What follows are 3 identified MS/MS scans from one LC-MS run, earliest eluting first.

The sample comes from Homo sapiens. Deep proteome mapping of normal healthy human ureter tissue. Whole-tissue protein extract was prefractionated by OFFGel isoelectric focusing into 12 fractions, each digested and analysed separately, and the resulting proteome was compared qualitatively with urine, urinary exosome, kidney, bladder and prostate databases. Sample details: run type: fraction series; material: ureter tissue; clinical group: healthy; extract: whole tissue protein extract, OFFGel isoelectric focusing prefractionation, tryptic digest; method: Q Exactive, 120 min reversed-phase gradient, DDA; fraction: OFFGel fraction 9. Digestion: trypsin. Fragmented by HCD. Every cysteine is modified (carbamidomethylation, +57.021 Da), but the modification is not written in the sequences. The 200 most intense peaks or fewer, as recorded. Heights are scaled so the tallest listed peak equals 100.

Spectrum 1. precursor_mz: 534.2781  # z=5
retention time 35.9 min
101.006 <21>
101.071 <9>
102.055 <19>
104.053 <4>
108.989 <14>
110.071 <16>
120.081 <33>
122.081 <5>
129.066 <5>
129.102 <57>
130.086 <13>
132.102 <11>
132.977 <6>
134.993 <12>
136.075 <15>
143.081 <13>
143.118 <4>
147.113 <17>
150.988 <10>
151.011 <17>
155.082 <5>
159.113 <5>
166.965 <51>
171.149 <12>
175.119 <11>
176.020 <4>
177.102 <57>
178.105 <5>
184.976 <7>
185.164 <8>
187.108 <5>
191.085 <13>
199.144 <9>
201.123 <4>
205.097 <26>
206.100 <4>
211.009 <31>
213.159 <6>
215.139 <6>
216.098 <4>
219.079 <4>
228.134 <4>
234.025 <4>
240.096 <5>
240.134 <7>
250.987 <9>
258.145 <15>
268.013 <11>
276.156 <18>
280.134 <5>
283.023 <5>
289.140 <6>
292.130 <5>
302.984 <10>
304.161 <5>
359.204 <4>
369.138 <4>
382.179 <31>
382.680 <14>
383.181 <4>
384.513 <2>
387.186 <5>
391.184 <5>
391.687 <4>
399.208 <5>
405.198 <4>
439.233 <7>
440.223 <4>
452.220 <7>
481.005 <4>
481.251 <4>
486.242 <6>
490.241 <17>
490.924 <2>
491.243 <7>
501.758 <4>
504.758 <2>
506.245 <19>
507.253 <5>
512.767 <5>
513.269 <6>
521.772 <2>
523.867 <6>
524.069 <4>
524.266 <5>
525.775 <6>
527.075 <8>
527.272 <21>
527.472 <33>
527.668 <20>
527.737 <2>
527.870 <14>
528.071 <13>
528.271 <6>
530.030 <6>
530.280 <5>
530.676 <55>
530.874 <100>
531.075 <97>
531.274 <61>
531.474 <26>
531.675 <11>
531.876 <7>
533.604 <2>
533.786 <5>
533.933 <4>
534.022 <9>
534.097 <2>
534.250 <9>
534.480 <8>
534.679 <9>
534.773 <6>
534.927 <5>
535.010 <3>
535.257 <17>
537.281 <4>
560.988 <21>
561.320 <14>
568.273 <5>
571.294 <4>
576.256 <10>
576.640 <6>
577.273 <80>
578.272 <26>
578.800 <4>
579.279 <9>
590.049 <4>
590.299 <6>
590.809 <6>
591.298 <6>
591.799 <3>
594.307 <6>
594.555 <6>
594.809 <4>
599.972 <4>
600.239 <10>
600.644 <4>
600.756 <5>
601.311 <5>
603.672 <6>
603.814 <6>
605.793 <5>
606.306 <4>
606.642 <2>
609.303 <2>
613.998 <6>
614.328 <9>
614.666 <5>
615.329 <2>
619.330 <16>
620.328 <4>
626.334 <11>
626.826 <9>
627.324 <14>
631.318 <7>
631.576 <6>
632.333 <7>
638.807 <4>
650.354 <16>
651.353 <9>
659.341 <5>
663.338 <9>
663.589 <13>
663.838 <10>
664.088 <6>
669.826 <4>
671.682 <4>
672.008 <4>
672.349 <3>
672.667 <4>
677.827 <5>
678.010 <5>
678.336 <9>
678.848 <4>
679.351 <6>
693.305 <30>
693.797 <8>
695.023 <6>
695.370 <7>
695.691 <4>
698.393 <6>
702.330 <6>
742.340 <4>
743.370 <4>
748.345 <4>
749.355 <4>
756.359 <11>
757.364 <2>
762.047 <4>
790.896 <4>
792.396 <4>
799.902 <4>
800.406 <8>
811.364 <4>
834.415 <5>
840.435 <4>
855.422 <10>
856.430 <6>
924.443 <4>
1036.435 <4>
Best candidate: QQKAENELKELEQKHSQLTEEK (0.90)
Share of listed intensity explained: 30%
Organism: Homo sapiens
Ion assignments:
- a1, 101.07
- imm(E), 102.06
- imm(H), 110.07
- y1-H2O, 129.10
- y1-NH3, 130.09
- y1, 147.11
- b2-NH3, 240.10
- y2-H2O, 258.15
- y2, 276.16
- y3-H2O, 387.19
- y3, 405.20
- b4-NH3, 439.23
- internal-QKHS, 481.25
- y8++, 486.24
- y4, 506.25
- precursor-H2O^5, 530.68
- precursor-NH3^5, 530.87
- precursor-NH3^5 isotope, 531.08
- precursor-NH3^5 2nd isotope, 531.27
- precursor-NH3^5 3rd isotope, 531.47
- b5-NH3, 568.27
- y15+++, 614.00
- y15+++ isotope, 614.33
- y15+++ 2nd isotope, 614.67
- y5, 619.33
- y5 isotope, 620.33
- y17+++, 695.02
- y13-H2O++, 790.90
- y13++, 799.90
- y13++ isotope, 800.41
- b7-NH3, 811.36
- y7, 834.42
- b14-NH3++, 840.44
- b8-NH3, 924.44

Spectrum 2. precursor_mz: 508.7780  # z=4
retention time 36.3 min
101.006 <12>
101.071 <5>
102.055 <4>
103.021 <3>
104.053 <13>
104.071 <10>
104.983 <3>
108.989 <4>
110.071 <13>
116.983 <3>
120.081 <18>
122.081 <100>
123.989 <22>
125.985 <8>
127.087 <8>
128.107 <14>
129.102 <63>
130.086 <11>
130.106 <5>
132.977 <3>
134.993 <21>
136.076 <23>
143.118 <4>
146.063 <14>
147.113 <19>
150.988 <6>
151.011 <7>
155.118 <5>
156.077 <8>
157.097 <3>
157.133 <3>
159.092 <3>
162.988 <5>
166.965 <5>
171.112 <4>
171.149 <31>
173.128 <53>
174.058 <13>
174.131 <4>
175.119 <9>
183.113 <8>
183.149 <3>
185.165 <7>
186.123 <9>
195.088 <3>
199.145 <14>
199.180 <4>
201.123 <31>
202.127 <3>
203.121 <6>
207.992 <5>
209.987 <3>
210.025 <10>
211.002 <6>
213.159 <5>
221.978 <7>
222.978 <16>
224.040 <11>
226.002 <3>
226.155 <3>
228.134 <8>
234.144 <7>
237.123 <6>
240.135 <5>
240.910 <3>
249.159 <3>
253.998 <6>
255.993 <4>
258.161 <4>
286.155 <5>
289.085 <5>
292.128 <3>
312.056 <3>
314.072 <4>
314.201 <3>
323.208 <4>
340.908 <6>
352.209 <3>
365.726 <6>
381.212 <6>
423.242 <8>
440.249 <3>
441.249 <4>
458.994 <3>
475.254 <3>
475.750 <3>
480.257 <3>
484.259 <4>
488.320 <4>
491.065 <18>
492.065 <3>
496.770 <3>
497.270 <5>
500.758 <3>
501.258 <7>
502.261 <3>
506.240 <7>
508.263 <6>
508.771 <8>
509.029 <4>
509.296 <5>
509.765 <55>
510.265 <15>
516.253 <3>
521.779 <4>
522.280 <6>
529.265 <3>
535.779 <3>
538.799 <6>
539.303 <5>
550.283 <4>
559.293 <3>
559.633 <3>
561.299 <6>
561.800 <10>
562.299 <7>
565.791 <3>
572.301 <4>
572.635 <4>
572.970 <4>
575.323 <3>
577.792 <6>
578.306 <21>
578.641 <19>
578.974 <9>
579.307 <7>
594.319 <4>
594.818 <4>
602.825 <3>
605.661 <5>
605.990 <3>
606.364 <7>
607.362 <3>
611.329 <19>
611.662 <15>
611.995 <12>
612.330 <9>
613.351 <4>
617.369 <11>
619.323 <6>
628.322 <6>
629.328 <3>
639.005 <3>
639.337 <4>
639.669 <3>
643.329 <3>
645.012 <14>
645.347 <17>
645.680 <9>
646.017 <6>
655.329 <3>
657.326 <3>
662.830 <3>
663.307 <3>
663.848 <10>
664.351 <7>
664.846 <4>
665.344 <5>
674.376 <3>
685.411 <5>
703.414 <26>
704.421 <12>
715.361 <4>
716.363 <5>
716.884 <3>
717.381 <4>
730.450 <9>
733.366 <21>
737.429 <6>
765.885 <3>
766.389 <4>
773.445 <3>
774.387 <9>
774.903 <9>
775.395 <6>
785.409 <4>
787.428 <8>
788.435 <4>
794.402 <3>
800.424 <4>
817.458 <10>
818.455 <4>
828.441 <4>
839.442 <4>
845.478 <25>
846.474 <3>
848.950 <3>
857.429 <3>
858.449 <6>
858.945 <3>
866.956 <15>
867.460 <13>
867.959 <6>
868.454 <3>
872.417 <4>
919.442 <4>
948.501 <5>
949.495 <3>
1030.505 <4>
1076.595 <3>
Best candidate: VTVGKDDIQKMNPPKFSK (0.99)
Share of listed intensity explained: 36%
Organism: Homo sapiens
Ion assignments:
- imm(Q), 101.07
- imm(M), 104.05
- imm(F), 120.08
- y1-H2O, 129.10
- y1-NH3, 130.09
- y1-H2O isotope, 130.11
- y1, 147.11
- a2, 173.13
- a2 isotope, 174.13
- b2-H2O, 183.11
- b2, 201.12
- b2 isotope, 202.13
- y2, 234.14
- internal-PPK, 323.21
- y6++, 352.21
- y3, 381.21
- y9++, 538.80
- y9++ isotope, 539.30
- y15+++, 578.31
- y15+++ isotope, 578.64
- y15+++ 2nd isotope, 578.97
- y15+++ 3rd isotope, 579.31
- y10-NH3++, 594.32
- y10-NH3++ isotope, 594.82
- y10++, 602.83
- y5, 606.36
- y5 isotope, 607.36
- y16+++, 611.33
- y16+++ isotope, 611.66
- y16+++ 2nd isotope, 612.00
- y16+++ 3rd isotope, 612.33
- y17+++, 645.01
- y17+++ isotope, 645.35
- y17+++ 2nd isotope, 645.68
- y17+++ 3rd isotope, 646.02
- b12++, 665.34
- y6, 703.41
- y6 isotope, 704.42
- b7, 715.36
- y12++, 716.88
- y12++ isotope, 717.38
- y13-NH3++, 765.89
- y13-NH3++ isotope, 766.39
- y7-NH3, 800.42
- y7, 817.46
- y7 isotope, 818.46
- b8, 828.44
- y15-NH3++, 858.45
- y15-NH3++ isotope, 858.95
- y15++, 866.96
- y15++ isotope, 867.46
- y15++ 2nd isotope, 867.96
- y15++ 3rd isotope, 868.45
- y8, 948.50
- y9, 1076.60

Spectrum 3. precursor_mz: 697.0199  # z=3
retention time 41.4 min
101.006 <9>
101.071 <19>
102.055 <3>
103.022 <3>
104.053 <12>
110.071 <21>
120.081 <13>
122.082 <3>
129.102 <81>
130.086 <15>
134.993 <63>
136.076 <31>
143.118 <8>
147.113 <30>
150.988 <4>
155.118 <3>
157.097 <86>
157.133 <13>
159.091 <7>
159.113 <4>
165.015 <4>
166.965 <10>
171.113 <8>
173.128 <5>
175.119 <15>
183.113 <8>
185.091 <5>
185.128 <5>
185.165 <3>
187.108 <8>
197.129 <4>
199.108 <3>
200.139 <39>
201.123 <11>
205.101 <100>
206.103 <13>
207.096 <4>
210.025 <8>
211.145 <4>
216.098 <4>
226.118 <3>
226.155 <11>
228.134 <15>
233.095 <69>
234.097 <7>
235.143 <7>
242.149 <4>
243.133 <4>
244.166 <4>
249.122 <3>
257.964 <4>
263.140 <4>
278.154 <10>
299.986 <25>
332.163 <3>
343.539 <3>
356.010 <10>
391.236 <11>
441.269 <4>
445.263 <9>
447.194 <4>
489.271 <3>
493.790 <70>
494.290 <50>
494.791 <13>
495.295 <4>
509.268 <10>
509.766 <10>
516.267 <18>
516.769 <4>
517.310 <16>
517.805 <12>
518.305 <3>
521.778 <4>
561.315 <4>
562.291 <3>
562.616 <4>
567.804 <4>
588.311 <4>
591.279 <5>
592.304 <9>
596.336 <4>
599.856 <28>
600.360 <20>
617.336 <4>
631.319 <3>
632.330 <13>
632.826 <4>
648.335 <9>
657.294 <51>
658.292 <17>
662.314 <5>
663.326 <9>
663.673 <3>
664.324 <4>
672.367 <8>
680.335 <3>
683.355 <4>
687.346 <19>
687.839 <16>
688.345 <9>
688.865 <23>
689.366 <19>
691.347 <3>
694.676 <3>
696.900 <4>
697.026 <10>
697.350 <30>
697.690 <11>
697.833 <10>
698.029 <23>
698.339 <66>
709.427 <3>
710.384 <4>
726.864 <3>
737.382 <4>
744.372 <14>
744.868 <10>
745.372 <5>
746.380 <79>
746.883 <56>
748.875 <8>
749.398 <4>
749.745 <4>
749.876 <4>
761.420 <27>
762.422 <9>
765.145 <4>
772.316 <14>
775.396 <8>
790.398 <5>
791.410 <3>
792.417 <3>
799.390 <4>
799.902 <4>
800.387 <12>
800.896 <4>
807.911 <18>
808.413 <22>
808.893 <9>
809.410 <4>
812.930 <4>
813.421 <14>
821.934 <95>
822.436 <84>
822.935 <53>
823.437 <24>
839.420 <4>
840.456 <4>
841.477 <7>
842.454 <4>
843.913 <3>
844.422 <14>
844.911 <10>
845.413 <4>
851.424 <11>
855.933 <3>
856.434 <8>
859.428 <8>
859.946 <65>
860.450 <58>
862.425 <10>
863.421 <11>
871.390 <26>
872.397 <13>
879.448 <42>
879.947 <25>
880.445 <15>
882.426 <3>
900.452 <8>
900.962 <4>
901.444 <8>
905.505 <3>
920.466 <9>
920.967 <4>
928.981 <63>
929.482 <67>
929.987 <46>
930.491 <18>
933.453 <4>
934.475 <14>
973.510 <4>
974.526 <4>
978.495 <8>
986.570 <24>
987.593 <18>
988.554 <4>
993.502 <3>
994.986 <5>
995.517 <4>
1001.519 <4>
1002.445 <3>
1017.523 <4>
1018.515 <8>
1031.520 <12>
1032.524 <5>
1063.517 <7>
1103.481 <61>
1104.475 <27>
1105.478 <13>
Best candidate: TMVDPNSRSDPKLQELMK (0.99)
Share of listed intensity explained: 44%
Organism: Homo sapiens
Ion assignments:
- imm(Q), 101.07
- imm(E), 102.06
- imm(M), 104.05
- y1-H2O, 129.10
- y1-NH3, 130.09
- y1, 147.11
- a2, 205.10
- a2 isotope, 206.10
- b2, 233.10
- b2 isotope, 234.10
- y2, 278.15
- b3, 332.16
- y3, 391.24
- y7++, 445.26
- b4, 447.19
- y8++, 493.79
- y8++ isotope, 494.29
- y8++ 2nd isotope, 494.79
- y8++ 3rd isotope, 495.30
- y5-NH3, 631.32
- y5, 648.34
- internal-PNSRSD, 657.29
- internal-PNSRSD isotope, 658.29
- precursor-NH3+++, 691.35
- internal-PKLQEL, 709.43
- y6, 761.42
- y6 isotope, 762.42
- y14-H2O++, 812.93
- y14-NH3++, 813.42
- y14++, 821.93
- y14++ isotope, 822.44
- y14++ 2nd isotope, 822.94
- y14++ 3rd isotope, 823.44
- y15++, 879.45
- y15++ isotope, 879.95
- y15++ 2nd isotope, 880.45
- y16-NH3++, 920.47
- y16-NH3++ isotope, 920.97
- y16++, 928.98
- y16++ isotope, 929.48
- y16++ 2nd isotope, 929.99
- y16++ 3rd isotope, 930.49
- y8, 986.57
- b10, 1103.48
- b10 isotope, 1104.48
- b10 2nd isotope, 1105.48